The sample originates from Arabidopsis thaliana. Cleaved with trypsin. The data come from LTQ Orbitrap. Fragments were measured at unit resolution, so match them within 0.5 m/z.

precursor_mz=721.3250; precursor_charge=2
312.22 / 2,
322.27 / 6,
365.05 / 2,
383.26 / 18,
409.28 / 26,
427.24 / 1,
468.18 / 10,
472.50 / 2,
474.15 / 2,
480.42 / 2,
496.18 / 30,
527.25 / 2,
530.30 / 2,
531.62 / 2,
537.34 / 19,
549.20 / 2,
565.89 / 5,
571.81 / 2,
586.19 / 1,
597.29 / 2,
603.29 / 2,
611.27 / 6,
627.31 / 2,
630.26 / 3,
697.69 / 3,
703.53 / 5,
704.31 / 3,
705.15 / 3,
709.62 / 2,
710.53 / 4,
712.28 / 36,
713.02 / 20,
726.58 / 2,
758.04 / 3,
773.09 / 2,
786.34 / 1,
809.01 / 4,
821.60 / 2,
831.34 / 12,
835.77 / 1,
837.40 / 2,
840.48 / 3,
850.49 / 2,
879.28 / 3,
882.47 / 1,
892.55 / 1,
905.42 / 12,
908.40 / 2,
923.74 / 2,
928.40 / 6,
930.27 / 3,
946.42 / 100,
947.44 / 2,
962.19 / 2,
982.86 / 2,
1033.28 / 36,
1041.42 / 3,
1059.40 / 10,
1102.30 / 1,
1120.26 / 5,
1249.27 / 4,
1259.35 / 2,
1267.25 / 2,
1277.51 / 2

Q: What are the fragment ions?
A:
b3 312.22
y2 322.27
b4 383.26
y3 409.28
a5 468.18
b5 496.18
y9++ 530.30
y5 537.34
y10++ 565.89
b6 611.27
y11++ 630.26
precursor-H2O++ 712.28
y7 831.34
b8 905.42
y8-H2O 928.40
y8 946.42
y8 iso1 947.44
b10 1033.28
y9-H2O 1041.42
y9 1059.40

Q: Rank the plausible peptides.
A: [Gln->pyro-Glu]-QAEAIDFM[Oxidation]GASFR (prob. 0.99)

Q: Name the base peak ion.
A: The signal at m/z 946.42 is annotated y8: the last 8 residues (DFMGASFR), charge 1+.